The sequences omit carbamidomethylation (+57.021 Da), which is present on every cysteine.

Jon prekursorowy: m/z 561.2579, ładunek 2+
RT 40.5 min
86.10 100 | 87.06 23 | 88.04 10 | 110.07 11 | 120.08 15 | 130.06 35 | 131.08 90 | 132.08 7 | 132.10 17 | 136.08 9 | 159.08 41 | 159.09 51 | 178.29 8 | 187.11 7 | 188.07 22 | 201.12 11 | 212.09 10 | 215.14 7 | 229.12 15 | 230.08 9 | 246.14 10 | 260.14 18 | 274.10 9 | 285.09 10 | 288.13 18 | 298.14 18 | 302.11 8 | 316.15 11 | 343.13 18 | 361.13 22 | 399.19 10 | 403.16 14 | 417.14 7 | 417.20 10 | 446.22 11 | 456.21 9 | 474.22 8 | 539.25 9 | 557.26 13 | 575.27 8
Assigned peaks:
86.10 → imm(L/I)
87.06 → imm(N)
88.04 → imm(D)
131.08 → a2
132.10 → y1
159.08 → b2
159.09 → imm(W)
215.14 → LT internal
229.12 → y2-NH3
230.08 → DN internal
246.14 → y2
260.14 → TW-CO internal
274.10 → ASD internal
288.13 → TW internal
298.14 → SDL-H2O internal
302.11 → WD internal
316.15 → SDL internal
343.13 → b4-H2O
361.13 → b4
403.16 → TWD internal
417.20 → SDLT internal
446.22 → a5
456.21 → b5-H2O
474.22 → b5
557.26 → b6-H2O
575.27 → b6
Candidate: SASDLTWDNL, probability 99%
Elemental formula: C48H72N12O19 | Precursor mass error: -2.2 ppm | Share of listed intensity explained: 77% | Organism: Homo sapiens | Measured neutral mass: 1120.501 Da | Termini: one end was not made by the enzyme

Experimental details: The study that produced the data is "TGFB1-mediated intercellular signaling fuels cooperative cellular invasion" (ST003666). The sample was obtained from Homo sapiens. Sample conditions: material: conditioned medium; strain: leader subpopulation. Enzyme: trypsin. Recorded with HCD fragmentation (instrument: Thermo Orbitrap Fusion Lumos Tribrid).